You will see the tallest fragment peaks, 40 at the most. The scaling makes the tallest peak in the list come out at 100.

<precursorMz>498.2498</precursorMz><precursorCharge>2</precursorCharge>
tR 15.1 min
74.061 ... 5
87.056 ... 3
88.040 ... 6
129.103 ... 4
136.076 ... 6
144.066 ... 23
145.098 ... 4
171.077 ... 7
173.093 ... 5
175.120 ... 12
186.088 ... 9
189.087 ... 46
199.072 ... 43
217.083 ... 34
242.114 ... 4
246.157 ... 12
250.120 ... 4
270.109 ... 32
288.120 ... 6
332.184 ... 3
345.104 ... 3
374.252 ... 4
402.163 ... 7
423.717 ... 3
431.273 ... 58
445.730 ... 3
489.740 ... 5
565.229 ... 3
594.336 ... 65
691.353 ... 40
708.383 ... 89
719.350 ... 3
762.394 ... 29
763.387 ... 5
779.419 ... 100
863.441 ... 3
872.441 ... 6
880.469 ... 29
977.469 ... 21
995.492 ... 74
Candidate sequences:
#1 DTANYGKAR [99%]
Cleavages seen: 8 of 8
Protein match: Telomerase-binding protein EST1A (SMG6, Q86US8)
Order not fixed by the main ion series: none
Fragment matches:
m/z 175.120: y1
m/z 246.157: y2
m/z 374.252: y3
m/z 431.273: y4
m/z 594.336: y5
m/z 708.383: y6
m/z 779.419: y7
m/z 880.469: y8
m/z 217.083: b2
m/z 288.120: b3
m/z 402.163: b4
m/z 565.229: b5
m/z 691.353: y6-17
m/z 762.394: y7-17
m/z 863.441: y8-17
m/z 199.072: b2-18
m/z 270.109: b3-18
m/z 88.040: a1
m/z 189.087: a2
m/z 489.740: precursor-17(2+)
m/z 995.492: precursor
m/z 145.098: internal TA-28
m/z 173.093: internal TA
m/z 186.088: internal AN
m/z 74.061: immonium T
m/z 87.056: immonium N
m/z 136.076: immonium Y

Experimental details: Derived from Homo sapiens. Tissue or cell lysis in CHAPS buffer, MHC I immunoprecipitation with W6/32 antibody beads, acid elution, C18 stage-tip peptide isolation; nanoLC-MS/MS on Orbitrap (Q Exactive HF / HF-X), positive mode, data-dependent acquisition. The analysis was done without digesting the sample with a protease.